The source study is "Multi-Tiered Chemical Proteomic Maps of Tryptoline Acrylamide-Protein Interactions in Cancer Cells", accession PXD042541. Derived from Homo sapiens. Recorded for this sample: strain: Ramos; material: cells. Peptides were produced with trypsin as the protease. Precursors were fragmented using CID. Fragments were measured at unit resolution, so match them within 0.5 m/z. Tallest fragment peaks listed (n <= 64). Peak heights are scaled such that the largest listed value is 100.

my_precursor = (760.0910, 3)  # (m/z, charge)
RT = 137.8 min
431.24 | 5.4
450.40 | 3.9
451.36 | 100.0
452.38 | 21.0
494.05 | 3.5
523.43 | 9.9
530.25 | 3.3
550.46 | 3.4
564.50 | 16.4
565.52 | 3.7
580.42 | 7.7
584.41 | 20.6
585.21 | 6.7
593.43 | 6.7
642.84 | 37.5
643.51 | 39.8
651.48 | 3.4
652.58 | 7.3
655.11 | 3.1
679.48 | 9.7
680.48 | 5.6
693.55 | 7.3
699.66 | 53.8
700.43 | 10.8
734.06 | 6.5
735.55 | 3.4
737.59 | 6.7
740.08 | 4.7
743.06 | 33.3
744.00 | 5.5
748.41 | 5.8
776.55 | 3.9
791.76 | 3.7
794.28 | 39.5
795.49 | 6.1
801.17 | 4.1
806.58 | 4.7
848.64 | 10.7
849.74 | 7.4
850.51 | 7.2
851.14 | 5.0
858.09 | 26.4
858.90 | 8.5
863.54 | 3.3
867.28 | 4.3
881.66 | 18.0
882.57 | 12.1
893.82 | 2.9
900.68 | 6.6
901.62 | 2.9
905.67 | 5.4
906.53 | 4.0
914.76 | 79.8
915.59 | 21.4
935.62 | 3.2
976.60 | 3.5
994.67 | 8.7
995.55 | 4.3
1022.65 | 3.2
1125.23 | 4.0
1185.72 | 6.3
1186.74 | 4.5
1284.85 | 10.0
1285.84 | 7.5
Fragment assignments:
* 451.36 = y1
* 523.43 = b2
* 564.50 = y2
* 565.52 = y2+i
* 584.41 = b8-H2O(2+)
* 593.43 = b8(2+)
* 642.84 = b9(2+)
* 679.48 = y3
* 680.48 = y3+i
* 699.66 = b10(2+)
* 735.55 = b4
* 743.06 = b11(2+)
* 776.55 = y4-H2O
* 848.64 = b5
* 849.74 = b5+i
* 858.09 = b13(2+)
* 863.54 = y5-H2O
* 881.66 = y5
* 882.57 = y5+i
* 914.76 = b14(2+)
* 935.62 = b6
* 994.67 = y6
* 995.55 = y6+i
* 1022.65 = b7
* 1185.72 = b8
* 1186.74 = b8+i
* 1284.85 = b9
* 1285.84 = b9+i
Plausible peptides:
#1 [TMTpro]-FAPDISSYVLSDDIK[TMTpro] | high
Elemental formula: C92[13C]14H166N18[15N]4O32
Precursor mass error: +5.4 ppm
Cleavages seen: 12 of 14
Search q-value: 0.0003
Protein match: BLOC-2 complex member HPS3 (HPS3, Q969F9)
Location: 297-311
Order not fixed by the main ion series: F1-A2, P3-D4